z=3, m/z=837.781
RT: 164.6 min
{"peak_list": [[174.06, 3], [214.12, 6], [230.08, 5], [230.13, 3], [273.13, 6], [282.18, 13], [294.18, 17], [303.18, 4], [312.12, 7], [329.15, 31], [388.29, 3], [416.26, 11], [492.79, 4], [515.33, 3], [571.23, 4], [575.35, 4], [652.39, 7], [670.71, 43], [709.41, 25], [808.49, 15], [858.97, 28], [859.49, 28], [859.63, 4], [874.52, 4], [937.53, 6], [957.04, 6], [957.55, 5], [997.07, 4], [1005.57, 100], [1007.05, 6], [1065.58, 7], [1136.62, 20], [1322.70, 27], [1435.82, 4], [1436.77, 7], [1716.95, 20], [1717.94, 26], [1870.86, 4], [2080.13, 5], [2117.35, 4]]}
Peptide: (ac)-MVNDPPVPALLWAQEVGHVLAGR, 0.99
Modified residues: acetylation on the N-terminus
Calculated monoisotopic mass: 2510.3104 Da
Matched intensity: 70%
Cleavages seen: 15 of 22
Protein's organism: Mus musculus
Observed mass: 2510.321 Da
Fragment ions: 174.06 [b1+], 214.12 [VN internal], 230.08 [ND internal], 273.13 [b2+], 282.18 [PAL internal], 294.18 [PPV internal], 303.18 [y3+], 329.15 [VND internal], 416.26 [y4+], 515.33 [y5+], 575.35 [PPVPAL internal], 652.39 [y6+], 709.41 [y7+], 808.49 [y8+], 858.97 [y16++], 937.53 [y9+], 957.04 [y18++], 997.07 [y19-NH3++], 1005.57 [y19++], 1065.58 [y10+], 1136.62 [y11+], 1322.70 [y12+], 1716.95 [y16+]

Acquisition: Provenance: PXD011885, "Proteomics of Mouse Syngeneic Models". The sample analysed here came from Mus musculus. Experimental condition: strain: RENCA; tumor type: renal cancer; extract: membrane-enriched fraction. Proteins were cut into peptides with trypsin. The mass spectrometer used was Q Exactive, with HCD as the fragmentation method.